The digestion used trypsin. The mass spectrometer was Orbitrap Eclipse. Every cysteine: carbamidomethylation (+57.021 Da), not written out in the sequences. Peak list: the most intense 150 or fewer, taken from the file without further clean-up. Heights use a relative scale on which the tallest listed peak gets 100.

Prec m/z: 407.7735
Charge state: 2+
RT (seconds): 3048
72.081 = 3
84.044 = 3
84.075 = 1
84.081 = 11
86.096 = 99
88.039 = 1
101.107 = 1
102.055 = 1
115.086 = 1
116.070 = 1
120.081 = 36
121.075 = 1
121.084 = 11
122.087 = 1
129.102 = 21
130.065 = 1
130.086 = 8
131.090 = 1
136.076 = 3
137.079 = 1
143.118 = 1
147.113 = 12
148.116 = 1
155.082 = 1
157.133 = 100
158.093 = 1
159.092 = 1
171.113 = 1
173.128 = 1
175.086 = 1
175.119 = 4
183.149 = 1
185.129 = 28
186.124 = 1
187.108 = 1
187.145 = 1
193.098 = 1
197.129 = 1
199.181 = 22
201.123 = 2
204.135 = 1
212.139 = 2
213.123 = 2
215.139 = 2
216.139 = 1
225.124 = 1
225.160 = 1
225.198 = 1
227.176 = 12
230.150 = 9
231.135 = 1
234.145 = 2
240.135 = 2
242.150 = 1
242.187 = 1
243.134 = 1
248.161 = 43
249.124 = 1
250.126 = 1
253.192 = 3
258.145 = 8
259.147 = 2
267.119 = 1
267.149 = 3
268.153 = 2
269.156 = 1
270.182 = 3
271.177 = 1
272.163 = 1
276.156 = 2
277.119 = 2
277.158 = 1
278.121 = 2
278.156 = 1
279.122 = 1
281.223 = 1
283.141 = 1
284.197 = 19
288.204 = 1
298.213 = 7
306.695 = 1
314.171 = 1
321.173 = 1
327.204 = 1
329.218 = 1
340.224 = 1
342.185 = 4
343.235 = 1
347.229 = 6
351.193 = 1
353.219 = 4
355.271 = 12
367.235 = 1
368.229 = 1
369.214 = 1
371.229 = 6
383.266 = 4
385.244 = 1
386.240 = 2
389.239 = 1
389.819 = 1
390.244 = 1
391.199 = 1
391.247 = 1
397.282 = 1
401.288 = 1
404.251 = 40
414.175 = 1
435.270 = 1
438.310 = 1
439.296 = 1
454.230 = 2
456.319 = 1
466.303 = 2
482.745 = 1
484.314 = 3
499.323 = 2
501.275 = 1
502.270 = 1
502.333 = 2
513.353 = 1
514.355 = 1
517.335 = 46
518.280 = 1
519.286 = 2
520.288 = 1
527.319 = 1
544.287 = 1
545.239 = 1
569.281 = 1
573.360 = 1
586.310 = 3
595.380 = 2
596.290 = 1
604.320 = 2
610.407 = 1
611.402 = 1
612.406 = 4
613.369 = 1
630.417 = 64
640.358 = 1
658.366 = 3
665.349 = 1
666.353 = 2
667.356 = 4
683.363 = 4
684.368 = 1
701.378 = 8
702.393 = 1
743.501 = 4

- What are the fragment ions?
  147.113 y1, 248.161 y2, 347.229 y3, 404.251 y4, 517.335 y5, 630.417 y6, 743.501 y7, 185.129 b2, 298.213 b3, 129.102 y1-18, 130.086 y1-17, 230.150 y2-18, 231.135 y2-17, 329.218 y3-18, 386.240 y4-18, 499.323 y5-18, 612.406 y6-18, 157.133 a2, 143.118 internal-LG-28, 171.113 internal-LG, 173.128 internal-VT-28, 199.181 internal-LL-28, 201.123 internal-VT, 227.176 internal-LL, 240.135 internal-GVT-18, 258.145 internal-GVT, 270.182 internal-LGV, 284.197 internal-LLG, 371.229 internal-LGVT, 383.266 internal-LLGV, 397.282 internal-LLLG, 72.081 immonium V, 84.081 immonium K-17, 86.096 immonium L/I, 101.107 immonium K, 131.090 y1-17 isotope, 148.116 y1 isotope, 259.147 internal-GVT isotope

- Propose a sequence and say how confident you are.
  {"ALLLGVTK": "confident, 99%"}

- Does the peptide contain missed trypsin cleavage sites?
  Missed sites: 0.

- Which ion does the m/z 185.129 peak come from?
  That peak, m/z 185.129, is b2: the first 2 residues (AL), charge 1+.

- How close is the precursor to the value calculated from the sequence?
  The calculated m/z comes out at 407.7735, for an error of +0.1 ppm.

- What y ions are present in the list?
  y1, y2, y3, y4, y5, y6 and y7.